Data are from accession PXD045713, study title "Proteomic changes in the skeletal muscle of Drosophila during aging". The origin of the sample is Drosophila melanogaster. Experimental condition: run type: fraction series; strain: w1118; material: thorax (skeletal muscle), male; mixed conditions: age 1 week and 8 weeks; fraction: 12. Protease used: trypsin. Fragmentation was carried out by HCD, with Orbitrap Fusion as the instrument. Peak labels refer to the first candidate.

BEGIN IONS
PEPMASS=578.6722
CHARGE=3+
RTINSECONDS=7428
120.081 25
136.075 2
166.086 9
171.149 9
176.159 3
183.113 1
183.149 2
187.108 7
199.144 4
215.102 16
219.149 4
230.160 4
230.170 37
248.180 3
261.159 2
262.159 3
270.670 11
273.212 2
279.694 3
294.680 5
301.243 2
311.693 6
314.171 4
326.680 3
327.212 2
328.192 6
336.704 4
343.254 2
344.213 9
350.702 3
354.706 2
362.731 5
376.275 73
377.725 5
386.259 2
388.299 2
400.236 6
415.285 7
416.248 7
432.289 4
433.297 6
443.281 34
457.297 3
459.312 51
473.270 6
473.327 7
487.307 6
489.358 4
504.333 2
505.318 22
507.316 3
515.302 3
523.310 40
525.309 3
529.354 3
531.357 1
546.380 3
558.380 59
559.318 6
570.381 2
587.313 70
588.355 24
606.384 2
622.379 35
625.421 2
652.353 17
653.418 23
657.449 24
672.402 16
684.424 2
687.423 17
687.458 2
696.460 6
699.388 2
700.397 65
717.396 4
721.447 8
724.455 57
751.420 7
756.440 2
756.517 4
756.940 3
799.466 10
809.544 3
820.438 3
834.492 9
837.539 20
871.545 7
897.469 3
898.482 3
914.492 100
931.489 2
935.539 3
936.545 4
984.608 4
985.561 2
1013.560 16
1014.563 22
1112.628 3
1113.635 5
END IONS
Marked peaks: {"376.275": "y1+", "523.310": "y2+", "262.159": "y2++", "622.379": "y3+", "311.693": "y3++", "721.447": "y4+", "935.539": "y6+", "416.248": "b1+", "473.270": "b2+", "587.313": "b3+", "700.397": "b4+", "799.466": "b5+", "914.492": "b6+", "1013.560": "b7+", "1112.628": "b8+", "459.312": "y2-CH4SO+", "230.160": "y2-CH4SO++", "558.380": "y3-CH4SO+", "279.694": "y3-CH4SO++", "657.449": "y4-CH4SO+", "756.517": "y5-CH4SO+", "871.545": "y6-CH4SO+", "897.469": "b6-NH3+", "559.318": "a3+", "672.402": "a4+", "985.561": "a7+", "314.171": "internal VDV", "230.170": "intact tag"}
Putative peptide: [+229.1629]-WGNIVDVVVM[+15.9949]K[+229.1629] (0.99)
Formula: C74[13C]8H134N16[15N]2O20S
Theoretical neutral mass: 1732.9952 Da
Bonds covered: 10 of 10
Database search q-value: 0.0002
Precursor neutral mass: 1732.995 Da
Order not fixed by the main ion series: none